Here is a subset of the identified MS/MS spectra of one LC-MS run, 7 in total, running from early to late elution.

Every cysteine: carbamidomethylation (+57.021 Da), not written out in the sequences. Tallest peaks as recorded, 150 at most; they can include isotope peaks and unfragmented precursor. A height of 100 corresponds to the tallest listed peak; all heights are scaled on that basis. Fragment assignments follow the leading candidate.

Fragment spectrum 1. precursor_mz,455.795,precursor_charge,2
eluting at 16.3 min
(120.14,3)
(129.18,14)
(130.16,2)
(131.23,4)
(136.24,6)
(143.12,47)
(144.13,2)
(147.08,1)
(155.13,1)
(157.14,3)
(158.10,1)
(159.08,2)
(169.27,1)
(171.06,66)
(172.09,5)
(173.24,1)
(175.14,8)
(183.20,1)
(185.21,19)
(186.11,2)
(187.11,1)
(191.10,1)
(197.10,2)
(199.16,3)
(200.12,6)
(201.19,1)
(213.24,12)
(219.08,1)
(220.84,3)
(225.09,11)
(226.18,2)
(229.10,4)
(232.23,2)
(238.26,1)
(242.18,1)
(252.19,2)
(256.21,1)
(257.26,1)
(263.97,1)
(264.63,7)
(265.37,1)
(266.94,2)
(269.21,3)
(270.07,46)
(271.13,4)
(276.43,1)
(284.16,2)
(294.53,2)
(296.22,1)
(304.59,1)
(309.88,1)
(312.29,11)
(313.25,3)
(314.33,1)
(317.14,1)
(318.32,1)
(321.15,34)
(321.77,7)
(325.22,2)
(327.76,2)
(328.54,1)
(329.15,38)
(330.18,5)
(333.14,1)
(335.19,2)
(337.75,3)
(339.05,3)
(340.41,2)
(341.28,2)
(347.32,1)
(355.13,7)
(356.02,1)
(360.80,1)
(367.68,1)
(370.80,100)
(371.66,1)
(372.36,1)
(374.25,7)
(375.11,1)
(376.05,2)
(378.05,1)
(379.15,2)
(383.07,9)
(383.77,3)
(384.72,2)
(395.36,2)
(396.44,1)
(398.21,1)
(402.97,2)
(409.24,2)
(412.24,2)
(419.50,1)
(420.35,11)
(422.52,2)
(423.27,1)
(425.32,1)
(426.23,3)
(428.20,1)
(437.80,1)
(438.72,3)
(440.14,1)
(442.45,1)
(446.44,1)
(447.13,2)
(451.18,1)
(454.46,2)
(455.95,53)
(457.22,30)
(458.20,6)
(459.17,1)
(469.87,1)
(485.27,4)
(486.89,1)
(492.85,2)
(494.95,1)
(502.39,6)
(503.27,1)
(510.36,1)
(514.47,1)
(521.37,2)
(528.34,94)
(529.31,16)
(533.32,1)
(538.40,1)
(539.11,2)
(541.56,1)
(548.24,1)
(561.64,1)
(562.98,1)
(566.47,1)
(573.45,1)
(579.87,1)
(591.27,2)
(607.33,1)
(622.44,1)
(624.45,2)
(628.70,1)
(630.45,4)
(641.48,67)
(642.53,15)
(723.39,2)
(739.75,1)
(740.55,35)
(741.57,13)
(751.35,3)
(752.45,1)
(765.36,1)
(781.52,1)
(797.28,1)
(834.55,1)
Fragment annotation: 370.80: y7 2+, 528.34: y5, 641.48: y6, 171.06: b2, 143.12: a2, 270.07: b3, 329.15: y3, 740.55: y7, 321.15: y6 2+, 529.31: y5 M+1, 642.53: y6 M+1, 741.57: y7 M+1, 420.35: y8 2+, 383.07: b4, 175.14: y1, 157.14: y1-H2O, 723.39: y7-NH3
Match: AVVLAKPGR, 0.99

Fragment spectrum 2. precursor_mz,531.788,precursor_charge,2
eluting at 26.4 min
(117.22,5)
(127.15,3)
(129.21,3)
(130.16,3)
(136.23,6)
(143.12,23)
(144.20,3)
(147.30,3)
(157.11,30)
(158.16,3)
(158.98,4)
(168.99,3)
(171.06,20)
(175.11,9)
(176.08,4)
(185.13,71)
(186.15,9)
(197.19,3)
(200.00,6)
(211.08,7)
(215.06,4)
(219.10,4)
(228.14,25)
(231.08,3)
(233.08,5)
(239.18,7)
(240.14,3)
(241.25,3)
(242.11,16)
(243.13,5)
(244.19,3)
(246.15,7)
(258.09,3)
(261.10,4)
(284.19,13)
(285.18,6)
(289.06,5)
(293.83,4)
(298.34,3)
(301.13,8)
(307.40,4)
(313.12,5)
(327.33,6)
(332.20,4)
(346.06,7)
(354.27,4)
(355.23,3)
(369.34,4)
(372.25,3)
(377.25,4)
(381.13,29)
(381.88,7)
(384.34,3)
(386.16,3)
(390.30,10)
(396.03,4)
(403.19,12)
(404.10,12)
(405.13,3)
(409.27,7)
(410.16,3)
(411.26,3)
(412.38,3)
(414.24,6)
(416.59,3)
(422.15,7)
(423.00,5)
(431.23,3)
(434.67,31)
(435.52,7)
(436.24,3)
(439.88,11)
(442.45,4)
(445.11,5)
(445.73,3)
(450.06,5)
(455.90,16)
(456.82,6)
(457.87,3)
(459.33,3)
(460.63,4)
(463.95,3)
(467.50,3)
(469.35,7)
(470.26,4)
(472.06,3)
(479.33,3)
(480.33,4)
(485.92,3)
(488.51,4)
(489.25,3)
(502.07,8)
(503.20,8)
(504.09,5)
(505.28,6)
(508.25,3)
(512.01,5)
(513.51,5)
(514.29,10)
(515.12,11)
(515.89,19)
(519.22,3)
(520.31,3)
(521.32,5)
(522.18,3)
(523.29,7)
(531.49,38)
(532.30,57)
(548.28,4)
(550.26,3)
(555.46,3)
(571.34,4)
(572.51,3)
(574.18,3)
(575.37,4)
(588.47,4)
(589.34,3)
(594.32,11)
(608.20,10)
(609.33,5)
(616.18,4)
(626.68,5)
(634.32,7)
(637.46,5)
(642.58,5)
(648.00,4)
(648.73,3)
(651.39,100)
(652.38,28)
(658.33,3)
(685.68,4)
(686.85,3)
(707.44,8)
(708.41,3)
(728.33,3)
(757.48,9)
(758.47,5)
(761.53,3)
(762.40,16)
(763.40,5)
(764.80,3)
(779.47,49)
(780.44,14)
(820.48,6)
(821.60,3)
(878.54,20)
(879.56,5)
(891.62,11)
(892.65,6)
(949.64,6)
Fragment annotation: 651.39: y6, 185.13: b2, 779.47: y7, 157.11: a2 or y1-H2O, 652.38: y6 M+1, 228.14: y2-H2O, 878.54: y8, 762.40: y7-NH3, 780.44: y7 M+1, 284.19: b3, 439.88: y8 2+, 594.32: y5, 390.30: y7 2+, 175.11: y1, 409.27: y3, 469.35: b5, 246.15: y2, 879.56: y8 M+1, 763.40: y7-NH3 M+1, 384.34: a4
Match: LAVQGGQYAR, 0.99

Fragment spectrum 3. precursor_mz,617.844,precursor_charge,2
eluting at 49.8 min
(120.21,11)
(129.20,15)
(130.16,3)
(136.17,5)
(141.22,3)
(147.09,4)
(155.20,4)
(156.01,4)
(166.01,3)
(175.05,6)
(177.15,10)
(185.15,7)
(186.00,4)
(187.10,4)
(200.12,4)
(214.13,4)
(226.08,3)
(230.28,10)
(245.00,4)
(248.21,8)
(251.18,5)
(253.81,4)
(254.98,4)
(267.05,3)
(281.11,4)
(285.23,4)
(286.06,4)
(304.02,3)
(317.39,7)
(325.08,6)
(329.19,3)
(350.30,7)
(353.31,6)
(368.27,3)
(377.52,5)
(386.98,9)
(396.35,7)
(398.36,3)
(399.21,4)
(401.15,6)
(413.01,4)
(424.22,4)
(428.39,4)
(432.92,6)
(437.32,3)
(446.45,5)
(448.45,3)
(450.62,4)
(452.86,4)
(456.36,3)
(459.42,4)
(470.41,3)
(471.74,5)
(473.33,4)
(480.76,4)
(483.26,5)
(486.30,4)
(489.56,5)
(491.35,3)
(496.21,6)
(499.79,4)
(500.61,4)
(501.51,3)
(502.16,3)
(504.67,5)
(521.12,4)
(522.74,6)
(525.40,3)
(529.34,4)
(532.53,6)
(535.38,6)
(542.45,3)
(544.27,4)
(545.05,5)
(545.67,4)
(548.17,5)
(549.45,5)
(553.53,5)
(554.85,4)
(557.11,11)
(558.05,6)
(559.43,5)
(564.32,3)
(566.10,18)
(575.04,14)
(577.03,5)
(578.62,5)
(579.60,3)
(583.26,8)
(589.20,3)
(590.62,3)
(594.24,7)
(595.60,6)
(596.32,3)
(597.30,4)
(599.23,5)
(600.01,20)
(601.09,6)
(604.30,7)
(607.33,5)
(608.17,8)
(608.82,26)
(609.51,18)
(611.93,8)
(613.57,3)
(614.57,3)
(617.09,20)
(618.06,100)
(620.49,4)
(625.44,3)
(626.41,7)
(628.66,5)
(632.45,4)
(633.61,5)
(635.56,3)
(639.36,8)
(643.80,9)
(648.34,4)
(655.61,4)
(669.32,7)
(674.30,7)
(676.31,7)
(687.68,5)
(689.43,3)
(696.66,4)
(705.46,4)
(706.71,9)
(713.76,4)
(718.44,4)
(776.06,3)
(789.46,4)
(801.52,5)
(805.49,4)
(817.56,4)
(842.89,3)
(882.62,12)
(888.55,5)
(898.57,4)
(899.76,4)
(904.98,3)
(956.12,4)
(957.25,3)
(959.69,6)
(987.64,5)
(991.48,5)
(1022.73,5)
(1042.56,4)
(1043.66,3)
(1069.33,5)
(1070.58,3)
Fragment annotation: 608.82: parent-H2O 2+, 129.20: y1-H2O, 882.62: y8, 248.21: y2, 676.31: b7, 353.31: b4, 987.64: b10, 559.43: y5, 888.55: b9, 446.45: y4, 789.46: b8, 424.22: b5, 155.20: a2, 147.09: y1, 166.01: b2-NH3, 1070.58: b11-H2O, 226.08: a3
Match: [-17.0265]-QAAVADHLVVTK, 0.95

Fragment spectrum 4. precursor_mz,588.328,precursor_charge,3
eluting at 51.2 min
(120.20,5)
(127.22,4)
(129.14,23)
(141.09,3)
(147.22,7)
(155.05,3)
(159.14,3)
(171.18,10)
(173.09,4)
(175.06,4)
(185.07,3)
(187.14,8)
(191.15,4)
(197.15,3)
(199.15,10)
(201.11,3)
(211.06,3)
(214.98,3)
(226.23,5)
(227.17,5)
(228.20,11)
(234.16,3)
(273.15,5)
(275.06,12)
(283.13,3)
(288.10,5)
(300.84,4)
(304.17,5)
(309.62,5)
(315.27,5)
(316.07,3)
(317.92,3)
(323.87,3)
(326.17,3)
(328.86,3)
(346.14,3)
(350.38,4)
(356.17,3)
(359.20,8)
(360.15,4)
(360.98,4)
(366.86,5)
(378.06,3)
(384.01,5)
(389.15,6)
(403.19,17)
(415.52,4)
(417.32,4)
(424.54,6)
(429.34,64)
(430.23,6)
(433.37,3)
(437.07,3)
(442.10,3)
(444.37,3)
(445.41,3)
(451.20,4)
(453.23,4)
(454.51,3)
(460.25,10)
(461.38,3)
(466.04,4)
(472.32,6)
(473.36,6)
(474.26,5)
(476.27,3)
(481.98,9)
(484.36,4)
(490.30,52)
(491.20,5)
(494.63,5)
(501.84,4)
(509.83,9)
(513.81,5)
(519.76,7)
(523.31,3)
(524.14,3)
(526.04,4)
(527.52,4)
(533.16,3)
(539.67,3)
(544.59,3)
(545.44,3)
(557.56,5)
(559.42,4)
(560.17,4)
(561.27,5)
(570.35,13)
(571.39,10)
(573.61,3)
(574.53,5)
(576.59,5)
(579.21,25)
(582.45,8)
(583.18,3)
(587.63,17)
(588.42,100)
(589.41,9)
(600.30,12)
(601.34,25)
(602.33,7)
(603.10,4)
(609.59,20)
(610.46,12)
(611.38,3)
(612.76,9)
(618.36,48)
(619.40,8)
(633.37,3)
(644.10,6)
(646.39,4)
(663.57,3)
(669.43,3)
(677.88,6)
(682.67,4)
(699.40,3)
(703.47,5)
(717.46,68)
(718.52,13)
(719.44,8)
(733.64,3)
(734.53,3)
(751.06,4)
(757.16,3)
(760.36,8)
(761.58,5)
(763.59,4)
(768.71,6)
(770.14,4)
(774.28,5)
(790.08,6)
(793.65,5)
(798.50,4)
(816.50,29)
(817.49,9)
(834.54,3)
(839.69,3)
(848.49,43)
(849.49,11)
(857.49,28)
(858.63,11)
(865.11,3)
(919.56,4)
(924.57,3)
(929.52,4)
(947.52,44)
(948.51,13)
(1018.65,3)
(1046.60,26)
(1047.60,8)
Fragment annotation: 717.46: y8, 490.30: y6, 618.36: y7, 947.52: b9, 848.49: b8, 816.50: y9, 1046.60: b10, 601.34: y7-NH3, 129.14: y1-H2O, 403.19: y5, 948.51: b9 M+1, 718.52: y8 M+1, 275.06: y3, 600.30: y7-H2O, 849.49: b8 M+1, 817.49: y9 M+1, 359.20: y8 2+, 1047.60: b10 M+1, 582.45: parent-H2O 3+, 619.40: y7 M+1, 602.33: y7-NH3 M+1, 147.22: y1, 389.15: b3, 472.32: y6-H2O, 491.20: y6 M+1, 120.20: imm F, 646.39: b6, 476.27: b4
Match: KFISLGSDVVVQSGAGAK, 0.99

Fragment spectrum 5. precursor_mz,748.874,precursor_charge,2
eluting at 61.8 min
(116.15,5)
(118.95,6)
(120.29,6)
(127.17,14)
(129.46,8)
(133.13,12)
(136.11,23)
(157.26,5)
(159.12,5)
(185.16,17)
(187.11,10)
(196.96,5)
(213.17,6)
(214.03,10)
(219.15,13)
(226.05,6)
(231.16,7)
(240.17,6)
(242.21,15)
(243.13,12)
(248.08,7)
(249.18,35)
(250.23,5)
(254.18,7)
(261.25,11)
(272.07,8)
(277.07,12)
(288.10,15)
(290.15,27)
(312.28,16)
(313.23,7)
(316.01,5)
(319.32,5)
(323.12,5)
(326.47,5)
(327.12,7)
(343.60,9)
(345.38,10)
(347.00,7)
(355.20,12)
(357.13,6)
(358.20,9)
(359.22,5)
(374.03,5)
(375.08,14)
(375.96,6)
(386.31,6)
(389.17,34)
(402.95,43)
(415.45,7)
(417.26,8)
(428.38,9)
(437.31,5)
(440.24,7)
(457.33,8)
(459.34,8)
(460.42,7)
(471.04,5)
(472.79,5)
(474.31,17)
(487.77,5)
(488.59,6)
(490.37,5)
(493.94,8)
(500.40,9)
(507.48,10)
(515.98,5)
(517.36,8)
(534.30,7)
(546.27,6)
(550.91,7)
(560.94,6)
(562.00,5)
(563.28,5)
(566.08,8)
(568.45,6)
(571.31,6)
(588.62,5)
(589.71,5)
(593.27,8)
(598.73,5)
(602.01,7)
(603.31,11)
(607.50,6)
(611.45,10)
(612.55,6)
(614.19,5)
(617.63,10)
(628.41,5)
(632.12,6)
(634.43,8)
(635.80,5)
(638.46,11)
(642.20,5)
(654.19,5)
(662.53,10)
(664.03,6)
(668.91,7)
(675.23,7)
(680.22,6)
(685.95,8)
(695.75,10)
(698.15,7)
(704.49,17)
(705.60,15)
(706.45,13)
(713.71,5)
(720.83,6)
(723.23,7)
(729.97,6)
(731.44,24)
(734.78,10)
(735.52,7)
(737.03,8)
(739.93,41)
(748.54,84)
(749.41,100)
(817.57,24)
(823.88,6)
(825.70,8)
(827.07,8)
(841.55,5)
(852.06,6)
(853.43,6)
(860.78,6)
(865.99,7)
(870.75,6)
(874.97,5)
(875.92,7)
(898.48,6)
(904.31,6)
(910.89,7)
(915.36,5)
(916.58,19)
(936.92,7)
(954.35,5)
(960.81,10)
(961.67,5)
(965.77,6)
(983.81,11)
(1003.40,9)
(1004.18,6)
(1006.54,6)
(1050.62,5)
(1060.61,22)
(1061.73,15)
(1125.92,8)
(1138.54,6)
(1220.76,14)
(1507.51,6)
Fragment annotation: 739.93: parent-H2O 2+, 249.18: a2, 817.57: y7, 1060.61: y10, 916.58: y8, 704.49: y6, 474.31: y4, 1061.73: y10 M+1, 288.10: y2, 1220.76: y11, 277.07: b2, 603.31: y5, 1003.40: y9, 457.33: y4-NH3, 680.22: b6, 437.31: b3, 563.28: b5-H2O
Match: YLCGSVLTEADIR, 0.99

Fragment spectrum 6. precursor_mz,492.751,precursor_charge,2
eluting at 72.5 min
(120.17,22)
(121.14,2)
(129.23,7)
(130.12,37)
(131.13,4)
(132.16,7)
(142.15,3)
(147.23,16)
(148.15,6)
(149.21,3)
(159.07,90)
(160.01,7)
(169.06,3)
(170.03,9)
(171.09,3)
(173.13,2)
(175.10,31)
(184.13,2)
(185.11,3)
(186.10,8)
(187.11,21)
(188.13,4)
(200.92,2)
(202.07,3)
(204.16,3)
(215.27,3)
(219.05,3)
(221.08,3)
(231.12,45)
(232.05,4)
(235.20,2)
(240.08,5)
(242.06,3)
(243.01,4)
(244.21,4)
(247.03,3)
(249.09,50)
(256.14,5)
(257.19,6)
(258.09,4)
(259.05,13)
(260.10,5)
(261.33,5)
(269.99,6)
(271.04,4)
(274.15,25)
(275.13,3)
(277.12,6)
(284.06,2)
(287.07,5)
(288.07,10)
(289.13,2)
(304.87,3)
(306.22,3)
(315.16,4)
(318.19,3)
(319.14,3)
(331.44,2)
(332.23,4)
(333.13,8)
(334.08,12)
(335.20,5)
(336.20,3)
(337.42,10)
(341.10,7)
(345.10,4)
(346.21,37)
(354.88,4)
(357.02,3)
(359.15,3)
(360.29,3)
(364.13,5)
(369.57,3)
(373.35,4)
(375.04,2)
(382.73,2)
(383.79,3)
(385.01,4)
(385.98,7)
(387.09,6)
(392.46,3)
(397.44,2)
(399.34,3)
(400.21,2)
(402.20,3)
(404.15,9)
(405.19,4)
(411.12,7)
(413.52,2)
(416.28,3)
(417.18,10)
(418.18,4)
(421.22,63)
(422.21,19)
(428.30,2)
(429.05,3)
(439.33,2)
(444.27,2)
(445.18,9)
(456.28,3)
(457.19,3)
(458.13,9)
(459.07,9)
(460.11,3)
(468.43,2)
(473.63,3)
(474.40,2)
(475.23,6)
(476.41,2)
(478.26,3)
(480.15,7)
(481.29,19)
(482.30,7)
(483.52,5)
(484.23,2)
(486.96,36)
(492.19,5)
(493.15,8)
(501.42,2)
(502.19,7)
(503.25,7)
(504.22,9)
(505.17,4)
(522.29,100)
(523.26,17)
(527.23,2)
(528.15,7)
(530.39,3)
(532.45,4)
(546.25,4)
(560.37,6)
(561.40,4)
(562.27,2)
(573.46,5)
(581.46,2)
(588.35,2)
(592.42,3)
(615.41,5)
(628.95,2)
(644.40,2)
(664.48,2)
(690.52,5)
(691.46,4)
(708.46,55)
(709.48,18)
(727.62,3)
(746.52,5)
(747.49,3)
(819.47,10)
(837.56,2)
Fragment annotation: 522.29: y4, 159.07: imm W, 421.22: y3, 708.46: y5, 249.09: a2, 175.10: y1, 274.15: y2, 120.17: imm F, 422.21: y3 M+1, 709.48: y5 M+1, 523.26: y4 M+1, 259.05: b2-H2O, 445.18: b3-H2O, 504.22: y4-H2O, 404.15: y3-NH3, 277.12: b2, 546.25: b4-H2O
Match: EFWTFVR, 0.99

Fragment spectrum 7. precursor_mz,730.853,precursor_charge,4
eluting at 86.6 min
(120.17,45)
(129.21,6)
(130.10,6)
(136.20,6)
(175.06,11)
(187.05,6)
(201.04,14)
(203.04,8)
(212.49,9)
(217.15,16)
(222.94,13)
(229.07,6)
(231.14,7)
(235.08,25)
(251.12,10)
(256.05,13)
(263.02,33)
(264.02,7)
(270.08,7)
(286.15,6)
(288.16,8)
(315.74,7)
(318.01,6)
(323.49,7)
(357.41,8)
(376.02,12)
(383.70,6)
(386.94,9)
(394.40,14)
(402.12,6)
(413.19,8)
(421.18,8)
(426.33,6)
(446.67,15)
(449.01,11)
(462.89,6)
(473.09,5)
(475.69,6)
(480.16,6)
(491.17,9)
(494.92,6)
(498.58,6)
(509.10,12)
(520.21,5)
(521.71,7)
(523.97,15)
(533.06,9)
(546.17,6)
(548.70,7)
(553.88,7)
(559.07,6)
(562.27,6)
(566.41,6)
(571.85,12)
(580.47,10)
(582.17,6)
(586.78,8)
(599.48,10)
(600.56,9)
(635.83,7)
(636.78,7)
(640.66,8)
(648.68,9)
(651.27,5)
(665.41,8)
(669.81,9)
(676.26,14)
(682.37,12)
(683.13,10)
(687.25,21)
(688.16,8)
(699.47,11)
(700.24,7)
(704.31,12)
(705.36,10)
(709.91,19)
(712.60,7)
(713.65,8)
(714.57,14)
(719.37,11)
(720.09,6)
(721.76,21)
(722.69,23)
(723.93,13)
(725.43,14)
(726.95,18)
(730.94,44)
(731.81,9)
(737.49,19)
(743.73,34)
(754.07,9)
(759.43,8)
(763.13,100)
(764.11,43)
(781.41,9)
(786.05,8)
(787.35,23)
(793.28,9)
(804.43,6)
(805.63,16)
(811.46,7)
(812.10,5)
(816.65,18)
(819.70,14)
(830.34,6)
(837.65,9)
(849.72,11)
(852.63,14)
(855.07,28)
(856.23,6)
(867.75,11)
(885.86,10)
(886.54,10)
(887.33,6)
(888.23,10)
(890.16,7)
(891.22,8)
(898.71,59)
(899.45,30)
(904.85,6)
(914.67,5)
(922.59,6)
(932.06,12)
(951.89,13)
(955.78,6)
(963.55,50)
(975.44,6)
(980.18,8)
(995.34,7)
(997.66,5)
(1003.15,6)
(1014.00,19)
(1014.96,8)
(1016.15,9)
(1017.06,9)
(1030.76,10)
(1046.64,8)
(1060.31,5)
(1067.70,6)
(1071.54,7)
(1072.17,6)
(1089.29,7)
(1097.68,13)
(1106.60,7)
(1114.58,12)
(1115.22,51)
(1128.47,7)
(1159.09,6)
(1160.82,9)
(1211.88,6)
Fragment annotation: 763.13: y13 2+, 898.71: y16 2+, 120.17: imm F, 743.73: y20 3+, 263.02: b2, 855.07: y15 2+, 217.15: y2-NH3, 523.97: y9 2+, 819.70: y14 2+, 714.57: y12 2+ or y19 3+, 1114.58: y20 2+, 580.47: y10 2+, 491.17: b4, 793.28: y7, 1046.64: y9, 562.27: b5
Match: FDLDAMSDTESALPHMLPRPEVFSSK, 0.99

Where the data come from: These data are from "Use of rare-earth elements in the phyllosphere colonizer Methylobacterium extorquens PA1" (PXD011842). The biological material was derived from Methylorubrum extorquens PA1. Sample details: strain: PA1; material: bacterial cells; setting: in planta (Arabidopsis thaliana phyllosphere). Proteolytic enzyme: trypsin. Acquisition: HCD on Orbitrap Fusion. MS2 resolution: low (0.5 m/z tolerance).